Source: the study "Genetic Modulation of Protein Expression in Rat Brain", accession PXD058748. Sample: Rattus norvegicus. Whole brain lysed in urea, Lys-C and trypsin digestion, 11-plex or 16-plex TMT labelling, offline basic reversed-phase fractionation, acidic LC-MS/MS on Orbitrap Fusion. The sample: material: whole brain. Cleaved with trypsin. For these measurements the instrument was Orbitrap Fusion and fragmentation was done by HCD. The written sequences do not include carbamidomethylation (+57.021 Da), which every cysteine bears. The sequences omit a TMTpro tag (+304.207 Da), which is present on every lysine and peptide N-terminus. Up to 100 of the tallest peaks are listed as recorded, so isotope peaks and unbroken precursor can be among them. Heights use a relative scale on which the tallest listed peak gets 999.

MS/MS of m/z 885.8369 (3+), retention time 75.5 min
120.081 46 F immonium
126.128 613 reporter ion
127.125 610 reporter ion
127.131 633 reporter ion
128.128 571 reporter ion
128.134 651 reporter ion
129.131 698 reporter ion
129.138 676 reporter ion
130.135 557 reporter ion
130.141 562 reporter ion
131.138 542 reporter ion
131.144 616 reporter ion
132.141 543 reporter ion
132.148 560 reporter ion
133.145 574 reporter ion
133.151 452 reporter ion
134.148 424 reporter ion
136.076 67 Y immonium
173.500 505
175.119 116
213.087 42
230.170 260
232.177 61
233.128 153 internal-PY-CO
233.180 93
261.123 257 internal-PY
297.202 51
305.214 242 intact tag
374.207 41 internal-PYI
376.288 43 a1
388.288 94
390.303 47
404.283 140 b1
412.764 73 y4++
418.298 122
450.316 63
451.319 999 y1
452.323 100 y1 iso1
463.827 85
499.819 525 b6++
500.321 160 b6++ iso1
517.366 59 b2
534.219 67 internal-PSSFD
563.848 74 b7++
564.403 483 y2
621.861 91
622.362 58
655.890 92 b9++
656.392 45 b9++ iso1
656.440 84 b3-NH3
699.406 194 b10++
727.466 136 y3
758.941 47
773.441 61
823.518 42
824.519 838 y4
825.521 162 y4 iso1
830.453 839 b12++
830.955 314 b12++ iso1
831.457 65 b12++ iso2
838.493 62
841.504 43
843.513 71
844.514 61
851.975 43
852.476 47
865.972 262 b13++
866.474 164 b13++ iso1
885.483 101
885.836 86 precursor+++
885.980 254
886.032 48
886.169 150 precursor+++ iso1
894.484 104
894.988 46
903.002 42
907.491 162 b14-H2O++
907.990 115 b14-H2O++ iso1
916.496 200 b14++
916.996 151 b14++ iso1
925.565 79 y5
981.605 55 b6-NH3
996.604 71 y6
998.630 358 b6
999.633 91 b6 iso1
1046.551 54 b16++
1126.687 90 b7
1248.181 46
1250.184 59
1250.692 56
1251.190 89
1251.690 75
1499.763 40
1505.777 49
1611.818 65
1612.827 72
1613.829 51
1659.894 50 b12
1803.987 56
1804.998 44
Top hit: VIRPLDQPSSFDATPYIK
Reliability: very high, 99%
Could also be: none found
PTMs: only the fixed ones
Formula: C110[13C]14H197N25[15N]4O34
Calculated mass: 2654.4929 Da
Precursor mass error: -1.5 ppm
Matched intensity: 84%
Protein: Cullin-associated NEDD8-dissociated protein 1 (Cand1, P97536)
Position in protein: 549-566
Protein's organism: Rattus norvegicus
Order taken from the database: R3-D6, P8-S9, F11-D12